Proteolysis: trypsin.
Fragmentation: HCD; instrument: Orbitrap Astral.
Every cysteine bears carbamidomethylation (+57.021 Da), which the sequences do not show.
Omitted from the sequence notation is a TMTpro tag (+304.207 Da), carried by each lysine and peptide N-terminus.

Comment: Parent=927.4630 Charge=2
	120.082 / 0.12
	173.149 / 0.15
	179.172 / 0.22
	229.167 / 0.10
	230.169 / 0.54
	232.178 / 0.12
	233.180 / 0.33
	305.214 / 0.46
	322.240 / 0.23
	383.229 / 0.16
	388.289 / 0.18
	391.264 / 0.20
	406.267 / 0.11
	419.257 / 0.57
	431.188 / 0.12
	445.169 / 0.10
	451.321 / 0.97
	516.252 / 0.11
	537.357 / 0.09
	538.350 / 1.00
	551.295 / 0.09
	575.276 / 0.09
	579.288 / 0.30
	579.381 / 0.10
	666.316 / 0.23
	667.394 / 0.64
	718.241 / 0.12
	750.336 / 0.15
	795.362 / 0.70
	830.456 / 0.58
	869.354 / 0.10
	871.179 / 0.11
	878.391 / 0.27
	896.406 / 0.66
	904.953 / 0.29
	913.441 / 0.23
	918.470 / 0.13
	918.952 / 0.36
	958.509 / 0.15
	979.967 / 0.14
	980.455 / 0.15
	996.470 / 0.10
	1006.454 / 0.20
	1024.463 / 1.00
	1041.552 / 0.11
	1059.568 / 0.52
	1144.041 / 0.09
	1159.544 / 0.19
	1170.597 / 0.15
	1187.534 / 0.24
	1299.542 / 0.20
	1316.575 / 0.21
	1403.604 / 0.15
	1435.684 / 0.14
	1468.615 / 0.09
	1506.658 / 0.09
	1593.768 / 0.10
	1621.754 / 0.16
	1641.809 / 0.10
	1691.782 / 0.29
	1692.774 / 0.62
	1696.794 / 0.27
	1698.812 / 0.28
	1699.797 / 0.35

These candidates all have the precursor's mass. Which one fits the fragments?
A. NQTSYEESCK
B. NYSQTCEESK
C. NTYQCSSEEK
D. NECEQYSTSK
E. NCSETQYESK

Option E: NCSETQYESK. Matched b and y fragment ions: 4 for A, 8 for B, 4 for C, 6 for D and 16 for E.

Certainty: near certain
Fragment ions: 305.214 [tag ion], 391.264 [a1], 419.257 [b1], 451.321 [y1], 538.350 [y2], 551.295 [a2], 579.288 [b2], 666.316 [b3], 667.394 [y3], 795.362 [b4], 830.456 [y4], 878.391 [b5-H2O], 896.406 [b5], 918.470 [precursor-H2O 2+], 918.952 [precursor-NH3 2+], 958.509 [y5], 996.470 [a6], 1006.454 [b6-H2O], 1024.463 [b6], 1041.552 [y6-H2O], 1059.568 [y6], 1170.597 [y7-H2O], 1187.534 [b7], 1299.542 [b8-NH3], 1316.575 [b8], 1403.604 [b9], 1435.684 [y9]